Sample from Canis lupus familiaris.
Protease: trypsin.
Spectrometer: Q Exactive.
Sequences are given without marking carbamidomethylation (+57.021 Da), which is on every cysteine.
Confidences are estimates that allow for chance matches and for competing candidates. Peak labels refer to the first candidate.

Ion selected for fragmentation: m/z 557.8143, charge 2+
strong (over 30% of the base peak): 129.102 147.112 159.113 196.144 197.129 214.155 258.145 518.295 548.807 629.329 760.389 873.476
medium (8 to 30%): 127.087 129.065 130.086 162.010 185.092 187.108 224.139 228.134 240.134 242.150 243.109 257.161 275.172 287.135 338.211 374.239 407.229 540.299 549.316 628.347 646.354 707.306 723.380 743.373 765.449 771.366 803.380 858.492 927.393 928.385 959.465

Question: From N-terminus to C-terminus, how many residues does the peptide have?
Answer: Residue count: 10.

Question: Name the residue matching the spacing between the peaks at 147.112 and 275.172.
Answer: The peaks are 128.060 apart, matching glutamine (Q) with residue mass 128.059.

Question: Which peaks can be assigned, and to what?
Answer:
147.112: y1 +K
275.172: y2 +Q
374.239: y3 +V
518.295: y5 +GS
646.354: y6 +Q
760.389: y7 +N
873.476: y8 +L
242.150: b2 +QL
129.102: y1-H2O
130.086: y1-NH3
257.161: y2-H2O
258.145: y2-NH3
628.347: y6-H2O
629.329: y6-NH3
743.373: y7-NH3
224.139: b2-H2O
338.211: b3-NH3
723.380: b7-H2O
214.155: a2
548.807: p-H2O²⁺
159.113: internal SV-CO
187.108: internal SV
228.134: internal LN
243.109: internal NQ

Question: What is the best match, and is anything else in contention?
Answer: QLLNQGSVQK, very high

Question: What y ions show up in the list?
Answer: y1, y2, y3, y5, y6, y7 and y8.

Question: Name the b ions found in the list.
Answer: b2.

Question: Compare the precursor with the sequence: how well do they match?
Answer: From the calculated m/z, 557.8144, an error of -0.2 ppm follows.

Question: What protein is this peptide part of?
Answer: DnaJ homolog subfamily B member 11 (DNAJB11, P81999), residues 341 to 350.